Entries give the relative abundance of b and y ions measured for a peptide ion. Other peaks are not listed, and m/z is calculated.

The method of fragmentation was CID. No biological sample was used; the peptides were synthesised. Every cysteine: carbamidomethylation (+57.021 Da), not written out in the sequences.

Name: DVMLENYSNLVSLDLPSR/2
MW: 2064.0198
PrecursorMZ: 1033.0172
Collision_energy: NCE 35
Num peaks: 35
346.143 2 b3
359.204 27 y3
459.227 2 b4
472.288 30 y4
500.295 1 y9++
557.317 1 y10++
587.315 35 y5
588.270 9 b5
682.364 1 y12++
700.399 14 y6
702.313 2 b6
739.386 1 y13++
787.431 100 y7
860.449 5 y15++
865.376 11 b7
886.499 27 y8
925.969 5 y16++
952.408 5 b8
975.504 2 y17++
999.583 11 y9
1066.451 3 b9
1113.626 9 y10
1179.535 23 b10
1200.658 25 y11
1278.604 50 b11
1363.722 8 y12
1365.635 8 b12
1477.765 10 y13
1478.720 21 b13
1593.746 14 b14
1606.807 6 y14
1706.831 24 b15
1719.891 1 y15
1803.883 1 b16
1890.915 1 b17

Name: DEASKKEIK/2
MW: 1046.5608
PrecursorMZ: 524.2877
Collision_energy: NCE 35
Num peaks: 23
147.113 1 y1
245.077 1 b2
259.171 1 y4++
260.197 1 y2
266.124 1 b5++
316.114 1 b3
323.218 1 y5++
330.172 1 b6++
366.734 1 y6++
389.239 1 y3
394.693 1 b7++
402.253 1 y7++
403.146 1 b4
451.235 1 b8++
466.774 100 y8++
531.241 1 b5
645.429 1 y5
659.336 1 b6
732.461 1 y6
788.378 1 b7
803.499 1 y7
901.463 1 b8
932.541 1 y8

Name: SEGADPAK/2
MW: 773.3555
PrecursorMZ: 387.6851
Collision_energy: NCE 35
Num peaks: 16
147.113 2 y1
217.082 44 b2
218.150 4 y2
251.137 1 y5++
274.103 11 b3
279.648 1 y6++
315.203 29 y3
344.169 3 y7++
345.140 9 b4
430.230 19 y4
460.167 15 b5
501.267 5 y5
557.220 1 b6
558.288 100 y6
628.257 3 b7
687.331 1 y7

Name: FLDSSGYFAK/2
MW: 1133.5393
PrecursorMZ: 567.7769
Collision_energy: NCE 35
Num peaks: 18
218.150 1 y2
261.160 22 b2
293.155 1 y5++
365.218 4 y3
376.187 10 b3
463.219 4 b4
494.243 1 y9++
528.282 2 y4
550.251 6 b5
585.303 10 y5
607.272 1 b6
672.335 9 y6
759.367 15 y7
770.336 2 b7
874.394 100 y8
917.404 1 b8
987.478 4 y9
988.441 3 b9

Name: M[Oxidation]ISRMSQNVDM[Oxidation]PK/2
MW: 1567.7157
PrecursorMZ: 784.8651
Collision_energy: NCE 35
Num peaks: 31
244.166 12 y2
261.127 1 b2
348.159 1 b3
360.173 1 y6++
391.201 41 y3
424.203 2 y7++
467.719 1 y8++
482.721 2 b8++
504.260 2 b4
506.228 11 y4
532.255 5 b9++
533.239 1 y9++
589.768 6 b10++
605.296 2 y5
611.289 3 y10++
635.300 3 b5
654.805 8 y11++
663.286 7 b11++
711.347 7 y12++
719.339 7 y6
722.332 12 b6
847.398 2 y7
850.391 8 b7
934.430 4 y8
964.434 4 b8
1063.502 15 b9
1065.470 4 y9
1178.529 100 b10
1221.571 1 y10
1308.604 2 y11
1325.565 28 b11

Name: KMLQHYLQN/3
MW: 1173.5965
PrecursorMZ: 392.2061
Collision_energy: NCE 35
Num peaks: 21
133.061 12 y1
187.117 1 b3++
251.146 1 b4++
260.143 1 b2
261.119 1 y2
337.666 1 y5++
373.227 6 b3
374.203 10 y3
401.207 1 b6++
401.696 1 y6++
457.749 22 b7++
458.238 18 y7++
501.285 1 b4
521.779 100 b8++
537.267 1 y4
638.344 1 b5
674.326 1 y5
801.408 1 b6
802.384 1 y6
914.492 1 b7
915.468 1 y7

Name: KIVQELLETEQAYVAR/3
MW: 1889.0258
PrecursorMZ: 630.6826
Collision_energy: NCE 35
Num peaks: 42
235.160 1 b4++
242.186 1 b2
246.156 15 y2
254.648 1 y4++
299.682 1 b5++
341.255 4 b3
345.224 30 y3
354.195 4 y6++
356.224 2 b6++
412.766 2 b7++
418.717 2 y7++
469.241 13 y8++
469.313 13 b4
477.287 7 b8++
508.288 72 y4
527.811 13 b9++
533.762 7 y9++
579.325 47 y5
590.304 5 y10++
592.332 32 b10++
598.356 5 b5
656.361 30 b11++
691.880 100 b12++
707.383 53 y6
711.367 13 y12++
711.440 13 b6
773.412 34 b13++
775.396 3 y13++
822.946 39 b14++
824.524 22 b7
836.426 12 y7
858.464 21 b15++
881.473 1 y15++
937.474 9 y8
953.567 17 b8
1054.614 5 b9
1066.516 3 y9
1179.600 1 y10
1183.657 5 b10
1292.684 1 y11
1311.715 1 b11
1382.753 1 b12

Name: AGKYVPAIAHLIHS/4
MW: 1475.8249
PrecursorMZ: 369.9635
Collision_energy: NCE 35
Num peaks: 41
106.050 1 y1
129.066 1 b2
129.084 1 b3++
202.783 1 y5+++
210.616 1 b4++
226.462 1 y6+++
235.142 1 y4++
243.109 1 y2
257.161 1 b3
260.150 10 b5++
264.157 1 y7+++
287.836 1 y8+++
303.672 1 y5++
308.676 7 b6++
320.187 100 y9+++
339.190 2 y6++
344.195 4 b7++
353.210 1 y10+++
356.193 2 y3
395.732 12 y7++
400.737 1 b8++
407.564 1 y11+++
412.248 1 b12+++
420.224 3 b4
431.251 19 y8++
436.255 1 b9++
450.263 1 y12+++
457.935 2 b13+++
469.270 4 y13+++
469.277 4 y4
479.777 96 y9++
504.785 1 b10++
519.293 19 b5
529.311 1 y10++
606.336 1 y5
616.345 1 b6
617.869 1 b12++
677.373 1 y6
687.382 1 b7
790.457 1 y7
861.494 1 y8

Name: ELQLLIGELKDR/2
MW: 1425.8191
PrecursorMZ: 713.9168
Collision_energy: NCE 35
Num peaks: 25
243.134 3 b2
290.146 9 y2
359.198 1 y6++
371.193 14 b3
415.740 2 y7++
418.241 9 y3
472.282 2 y8++
484.277 17 b4
528.824 4 y9++
531.325 31 y4
569.348 7 b10++
592.854 21 y10++
597.361 30 b5
649.396 15 y11++
660.367 15 y5
717.389 6 y6
767.466 5 b7
830.473 100 y7
896.509 7 b8
943.557 52 y8
1009.593 5 b9
1056.641 26 y9
1137.688 1 b10
1184.700 5 y10
1252.715 22 b11

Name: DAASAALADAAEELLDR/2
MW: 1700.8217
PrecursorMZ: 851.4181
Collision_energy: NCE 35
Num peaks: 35
258.108 1 b3
290.146 29 y2
345.140 3 b4
403.230 30 y3
416.178 4 b5
487.215 15 b6
516.254 34 y9++
516.314 34 y4
600.299 28 b7
608.314 1 y11++
645.357 43 y5
671.336 38 b8
679.352 2 y13++
722.868 4 y14++
758.386 4 y15++
774.399 52 y6
786.363 24 b9
793.905 1 y16++
845.436 19 y7
857.400 5 b10
916.473 35 y8
928.437 33 b11
1031.500 97 y9
1057.480 24 b12
1102.537 100 y10
1186.522 24 b13
1215.622 38 y11
1286.659 21 y12
1299.606 39 b14
1357.696 5 y13
1412.690 51 b15
1444.728 2 y14
1515.765 1 y15
1527.717 9 b16
1586.802 1 y16